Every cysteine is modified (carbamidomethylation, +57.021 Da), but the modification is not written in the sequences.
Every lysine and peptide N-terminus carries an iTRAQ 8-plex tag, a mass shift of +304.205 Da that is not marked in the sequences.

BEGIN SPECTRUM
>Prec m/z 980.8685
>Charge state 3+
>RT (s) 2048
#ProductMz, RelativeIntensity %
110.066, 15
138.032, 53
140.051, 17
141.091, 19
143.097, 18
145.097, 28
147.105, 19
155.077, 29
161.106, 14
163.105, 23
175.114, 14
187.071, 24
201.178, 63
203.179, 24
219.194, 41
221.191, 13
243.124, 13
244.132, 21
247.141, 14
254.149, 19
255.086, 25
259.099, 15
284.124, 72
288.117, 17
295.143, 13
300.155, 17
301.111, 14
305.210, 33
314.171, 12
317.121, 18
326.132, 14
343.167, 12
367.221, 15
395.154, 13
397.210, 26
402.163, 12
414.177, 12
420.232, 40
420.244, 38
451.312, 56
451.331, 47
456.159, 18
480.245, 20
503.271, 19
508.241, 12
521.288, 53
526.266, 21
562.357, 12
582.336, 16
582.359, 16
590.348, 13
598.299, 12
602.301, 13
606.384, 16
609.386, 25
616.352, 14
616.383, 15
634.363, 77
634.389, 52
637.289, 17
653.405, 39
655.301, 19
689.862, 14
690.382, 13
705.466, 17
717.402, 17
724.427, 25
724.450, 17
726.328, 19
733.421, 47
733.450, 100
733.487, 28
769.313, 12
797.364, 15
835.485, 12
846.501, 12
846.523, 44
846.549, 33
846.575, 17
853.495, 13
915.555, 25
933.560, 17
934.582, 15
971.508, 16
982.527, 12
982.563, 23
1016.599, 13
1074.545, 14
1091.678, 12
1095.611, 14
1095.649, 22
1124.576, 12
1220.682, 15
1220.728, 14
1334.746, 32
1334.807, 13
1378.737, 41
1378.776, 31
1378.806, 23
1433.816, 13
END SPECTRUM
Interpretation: DTIVLSTGENVEPGELEEAAMK (0.99)
Modified residues: only the fixed ones | Elemental formula: C112[13C]14H210N30[15N]2O45S | Explained intensity: 34% | Bond coverage: 14 of 21 | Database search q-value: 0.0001 | Precursor neutral mass: 2939.584 Da | Order taken from the database: T7-E9, N10-E12, P13-E15
Annotated peaks:
| m/z | ion |
|---|---|
| 451.312 | y1 +K |
| 582.359 | y2 +M |
| 653.405 | y3 +A |
| 724.427 | y4 +A |
| 982.527 | y6 +EE |
| 1095.611 | y7 +L |
| 1378.737 | y10 +PGE |
| 689.862 | y10++ |
| 420.244 | b1 +D |
| 521.288 | b2 +T |
| 634.363 | b3 +I |
| 733.450 | b4 +V |
| 846.523 | b5 +L |
| 933.560 | b6 +S |
| 1220.682 | b9 +TGE |
| 503.271 | b2-H2O |
| 616.352 | b3-H2O |
| 915.555 | b6-H2O |
| 1016.599 | b7-H2O |
| 606.384 | a3 |
| 284.124 | EPG internal |
| 300.155 | GEL internal |
| 397.210 | PGEL internal |
| 402.163 | TGEN internal |
| 655.301 | PGELEE internal |

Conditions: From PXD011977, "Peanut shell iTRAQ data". The material is from Arachis hypogaea. Sample conditions: run type: fraction series; material: shell; extract: high-pH reversed-phase peptide fraction; itraq channels: mixed treatment conditions. Peptides were produced with trypsin as the protease. Run on TripleTOF 5600.